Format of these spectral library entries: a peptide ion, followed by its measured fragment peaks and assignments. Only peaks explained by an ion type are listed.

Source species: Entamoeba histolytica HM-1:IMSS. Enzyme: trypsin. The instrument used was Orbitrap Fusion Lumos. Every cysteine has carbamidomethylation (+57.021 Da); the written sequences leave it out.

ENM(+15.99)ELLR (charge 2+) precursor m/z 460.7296
102.05 : 37 (a1)
175.12 : 96 (y1)
226.08 : 23 (b2-H2O)
288.20 : 100 (y2)
373.12 : 33 (b3-H2O)
401.29 : 64 (y3)
502.16 : 12 (b4-H2O)
512.32 : 22 (y4-H2O)
530.33 : 71 (y4)
613.37 : 29 (y5-CH4SO)
677.36 : 27 (y5)
ID confidence: 99%

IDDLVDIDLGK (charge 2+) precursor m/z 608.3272
129.10 : 13 (y1-H2O)
130.09 : 5 (y1-NH3)
147.11 : 10 (y1)
171.11 : 11 (internal-LG)
201.12 : 52 (a2)
204.13 : 22 (y2)
229.12 : 51 (b2)
231.06 : 5 (internal-DD)
316.15 : 6 (a3)
317.22 : 27 (y3)
328.19 : 10 (internal-DLV)
344.14 : 100 (b3)
429.23 : 11 (a4)
432.25 : 28 (y4)
443.21 : 29 (internal-DDLV)
457.23 : 12 (b4)
545.33 : 22 (y5)
556.30 : 9 (b5)
660.36 : 49 (y6)
671.33 : 9 (b6)
759.42 : 49 (y7)
872.51 : 14 (y8)
987.53 : 32 (y9)
1102.56 : 36 (y10)
ID confidence: 99%

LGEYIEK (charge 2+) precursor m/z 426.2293
102.05 : 33 (imm E)
129.10 : 66 (y1-H2O)
130.09 : 32 (y1-NH3)
136.08 : 58 (imm Y)
143.12 : 14 (a2)
147.11 : 55 (y1)
171.11 : 25 (b2)
258.14 : 33 (y2-H2O)
276.16 : 47 (y2)
350.14 : 38 (internal-GEY)
389.24 : 22 (y3)
463.22 : 11 (b4)
552.30 : 20 (y4)
681.35 : 13 (y5)
738.37 : 100 (y6)
ID confidence: 99%